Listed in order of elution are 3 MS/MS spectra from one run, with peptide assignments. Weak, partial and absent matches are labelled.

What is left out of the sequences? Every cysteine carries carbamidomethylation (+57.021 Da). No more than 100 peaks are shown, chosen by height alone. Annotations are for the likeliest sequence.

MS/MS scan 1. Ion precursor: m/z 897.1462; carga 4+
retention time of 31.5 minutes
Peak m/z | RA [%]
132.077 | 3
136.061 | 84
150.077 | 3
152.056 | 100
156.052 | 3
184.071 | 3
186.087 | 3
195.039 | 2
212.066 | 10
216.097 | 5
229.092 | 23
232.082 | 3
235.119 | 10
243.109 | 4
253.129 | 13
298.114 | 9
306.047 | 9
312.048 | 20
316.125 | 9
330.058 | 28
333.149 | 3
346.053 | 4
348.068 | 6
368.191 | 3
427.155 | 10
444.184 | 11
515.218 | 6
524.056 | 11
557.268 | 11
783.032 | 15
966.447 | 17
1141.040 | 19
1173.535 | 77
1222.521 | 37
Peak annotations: 253.13 y2; 1222.52 y24++; 229.09 b2; 316.13 b3; 444.18 b4; 557.27 b5; 235.12 y2-H2O; 966.45 y10-H3PO4; 1173.54 y24-H3PO4++; 212.07 b2-NH3; 298.11 b3-H2O; 427.16 b4-NH3; 216.10 int(ASG); 368.19 int(PQAA)
What it could be:
#1 NNSQIASGQNQPQAAAGSHQLSM(ox)GQPHNAAGPS(ph)PH [tentative]

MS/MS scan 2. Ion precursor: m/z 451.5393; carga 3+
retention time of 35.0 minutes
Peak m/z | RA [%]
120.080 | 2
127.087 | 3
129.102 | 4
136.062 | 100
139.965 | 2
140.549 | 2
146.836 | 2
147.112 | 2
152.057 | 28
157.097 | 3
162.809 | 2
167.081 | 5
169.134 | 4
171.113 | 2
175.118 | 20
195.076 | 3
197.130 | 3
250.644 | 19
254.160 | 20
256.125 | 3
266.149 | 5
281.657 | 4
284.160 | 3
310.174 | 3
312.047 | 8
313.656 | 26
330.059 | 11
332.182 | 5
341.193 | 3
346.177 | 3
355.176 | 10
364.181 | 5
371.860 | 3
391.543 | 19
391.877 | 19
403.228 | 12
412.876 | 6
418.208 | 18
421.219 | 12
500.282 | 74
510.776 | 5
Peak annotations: 175.12 y1; 403.23 y3; 500.28 y4; 250.64 y4++; 254.16 b2; 341.19 b3
What it could be:
#1 RPSM(ox)S(ph)PTPLDR [fairly confident]
#2 RPSM(ox)SPT(ph)PLDR [doubtful]
These differ only in where the modification sits.
Error: +0.4 ppm; Matched intensity: 30%; Backbone bonds with an ion: 5 of 10; Protein's organism: Homo sapiens

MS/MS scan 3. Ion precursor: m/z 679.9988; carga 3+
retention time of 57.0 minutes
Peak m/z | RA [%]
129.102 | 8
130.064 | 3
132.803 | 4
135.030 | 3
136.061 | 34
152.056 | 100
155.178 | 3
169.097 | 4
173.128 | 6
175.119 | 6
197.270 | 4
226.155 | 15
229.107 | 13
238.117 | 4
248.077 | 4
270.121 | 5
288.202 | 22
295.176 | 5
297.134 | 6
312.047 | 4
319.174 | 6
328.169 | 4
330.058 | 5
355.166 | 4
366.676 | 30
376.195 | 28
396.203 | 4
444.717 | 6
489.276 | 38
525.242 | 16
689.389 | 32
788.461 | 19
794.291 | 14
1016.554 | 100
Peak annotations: 175.12 y1; 319.17 y3; 376.20 y4; 489.28 y5; 689.39 y7; 788.46 y8; 1016.55 y10; 297.13 b2-H2O; 396.20 b3-H2O; 525.24 b4-H2O; 226.16 int(PK); 328.17 int(PMV)
What it could be:
#1 QWVESS(ph)PKPMVSLLGSGR [leaning]
#2 QWVES(ph)SPKPMVSLLGSGR [doubtful]
These differ only in where the modification sits.
Protein's organism: Homo sapiens

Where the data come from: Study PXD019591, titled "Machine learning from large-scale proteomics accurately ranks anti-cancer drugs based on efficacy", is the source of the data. The origin of the sample is Homo sapiens. Sample details: material: cancer cell line. Digested with trypsin. The data come from Q Exactive Plus.